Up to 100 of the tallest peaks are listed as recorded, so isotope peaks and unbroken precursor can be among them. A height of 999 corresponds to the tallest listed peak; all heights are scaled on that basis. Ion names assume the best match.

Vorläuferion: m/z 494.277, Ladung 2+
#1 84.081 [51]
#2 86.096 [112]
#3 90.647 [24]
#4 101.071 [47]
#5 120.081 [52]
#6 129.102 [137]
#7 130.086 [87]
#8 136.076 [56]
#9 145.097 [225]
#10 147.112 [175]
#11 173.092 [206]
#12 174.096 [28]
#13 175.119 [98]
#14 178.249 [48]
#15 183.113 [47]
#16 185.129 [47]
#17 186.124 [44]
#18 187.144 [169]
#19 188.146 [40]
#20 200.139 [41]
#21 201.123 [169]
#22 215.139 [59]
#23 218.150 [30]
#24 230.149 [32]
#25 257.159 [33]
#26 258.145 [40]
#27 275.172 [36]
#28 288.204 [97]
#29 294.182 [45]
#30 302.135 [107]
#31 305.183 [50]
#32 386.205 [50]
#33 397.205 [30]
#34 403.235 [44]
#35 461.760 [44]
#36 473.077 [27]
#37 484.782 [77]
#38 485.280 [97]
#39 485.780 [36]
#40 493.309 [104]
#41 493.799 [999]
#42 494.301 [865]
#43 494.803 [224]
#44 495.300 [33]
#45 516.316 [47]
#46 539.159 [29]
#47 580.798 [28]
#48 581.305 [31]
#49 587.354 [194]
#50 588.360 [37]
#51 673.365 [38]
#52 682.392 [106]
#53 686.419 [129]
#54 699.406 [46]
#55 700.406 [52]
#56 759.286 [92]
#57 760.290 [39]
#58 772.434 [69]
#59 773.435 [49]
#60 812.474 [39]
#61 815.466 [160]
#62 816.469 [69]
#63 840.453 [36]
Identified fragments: y1 = 147.112 | y2 = 275.172 | y3 = 403.235 | y4 = 516.316 | y5 = 587.354 | y5²⁺ = 294.182 | y6 = 686.419 | y7 = 815.466 | b2 = 173.092 | b3 = 302.135 | y1-H2O = 129.102 | y1-NH3 = 130.086 | y2-NH3 = 258.145 | y3-NH3 = 386.205 | a2 = 145.097 | p-H2O²⁺ = 485.280 | internal AL = 185.129 | imm. K-NH3 = 84.081 | imm. L/I = 86.096 | imm. Q = 101.071 | b2 iso1 = 174.096 | p-H2O²⁺ iso1 = 485.780 | y5 iso1 = 588.360 | y7 iso1 = 816.469
Top candidate: TAEVALQQK
Certainty: 0.99
Mods: none; Molecular formula: C42H74N12O15; Theoretical neutral mass: 986.5397 Da; Explained intensity: 35%; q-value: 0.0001; Precursor neutral mass: 986.539 Da; Stretches of unproven order: T1-A2

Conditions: Sample details: organism: Saccharomyces cerevisiae. The enzyme used for digestion was trypsin. Dissociation method: HCD.